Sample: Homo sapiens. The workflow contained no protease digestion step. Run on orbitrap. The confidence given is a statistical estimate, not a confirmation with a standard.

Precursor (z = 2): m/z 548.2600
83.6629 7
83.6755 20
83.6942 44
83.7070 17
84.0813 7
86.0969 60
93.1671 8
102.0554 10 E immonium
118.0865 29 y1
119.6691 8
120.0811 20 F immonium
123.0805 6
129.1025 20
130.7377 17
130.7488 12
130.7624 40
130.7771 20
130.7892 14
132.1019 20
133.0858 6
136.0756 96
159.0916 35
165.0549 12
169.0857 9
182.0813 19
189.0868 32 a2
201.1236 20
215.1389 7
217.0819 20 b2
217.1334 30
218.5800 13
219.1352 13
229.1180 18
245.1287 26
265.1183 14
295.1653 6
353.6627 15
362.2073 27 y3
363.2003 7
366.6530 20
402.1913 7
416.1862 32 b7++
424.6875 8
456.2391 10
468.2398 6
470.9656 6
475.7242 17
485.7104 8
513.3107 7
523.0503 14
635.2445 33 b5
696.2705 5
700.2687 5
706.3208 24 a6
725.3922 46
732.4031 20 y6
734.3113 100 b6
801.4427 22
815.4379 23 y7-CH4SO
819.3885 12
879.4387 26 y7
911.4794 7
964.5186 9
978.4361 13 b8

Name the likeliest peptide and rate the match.
SEM(+15.99)DRVPFV - almost certain

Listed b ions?
b2, b5, b6, b7 and b8.